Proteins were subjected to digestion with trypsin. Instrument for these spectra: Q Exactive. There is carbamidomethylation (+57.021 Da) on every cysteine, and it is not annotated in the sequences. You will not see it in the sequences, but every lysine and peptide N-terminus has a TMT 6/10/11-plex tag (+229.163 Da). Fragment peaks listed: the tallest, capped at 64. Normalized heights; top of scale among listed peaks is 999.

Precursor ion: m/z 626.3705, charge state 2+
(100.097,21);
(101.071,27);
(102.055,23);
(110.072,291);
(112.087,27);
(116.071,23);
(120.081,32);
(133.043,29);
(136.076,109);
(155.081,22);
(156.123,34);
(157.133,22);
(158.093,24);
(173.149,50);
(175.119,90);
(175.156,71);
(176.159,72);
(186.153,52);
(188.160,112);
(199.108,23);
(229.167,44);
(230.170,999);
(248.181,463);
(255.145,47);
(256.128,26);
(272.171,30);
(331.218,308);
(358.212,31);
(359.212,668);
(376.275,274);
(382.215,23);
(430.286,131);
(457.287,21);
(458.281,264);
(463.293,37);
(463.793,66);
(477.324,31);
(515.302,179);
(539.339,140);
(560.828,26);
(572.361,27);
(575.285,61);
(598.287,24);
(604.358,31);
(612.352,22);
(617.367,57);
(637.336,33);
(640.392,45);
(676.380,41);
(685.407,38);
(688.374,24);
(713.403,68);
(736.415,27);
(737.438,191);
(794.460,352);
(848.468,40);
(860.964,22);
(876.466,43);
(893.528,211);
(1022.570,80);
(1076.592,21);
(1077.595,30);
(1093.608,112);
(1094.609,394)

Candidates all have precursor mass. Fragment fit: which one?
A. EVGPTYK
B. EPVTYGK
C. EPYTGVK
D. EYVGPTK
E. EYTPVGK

Choose A, EVGPTYK. How many b and y ions does each candidate match? 12 for A, 4 for B, 4 for C, 5 for D and 4 for E.

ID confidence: very strong
Fragment annotation: y1 (376.275), y2 (539.339), y3 (640.392), y4 (737.438), y5 (794.460), y6 (893.528), b1 (359.212), b2 (458.281), b3 (515.302), b4 (612.352), b5 (713.403), b6 (876.466), a1 (331.218), a2 (430.286), a5 (685.407), a6 (848.468), parent-H2O^2 (617.367), int GP (155.081), int PT (199.108), int GPT (256.128), immonium E (102.055), immonium Y (136.076), cleaved tag (230.170)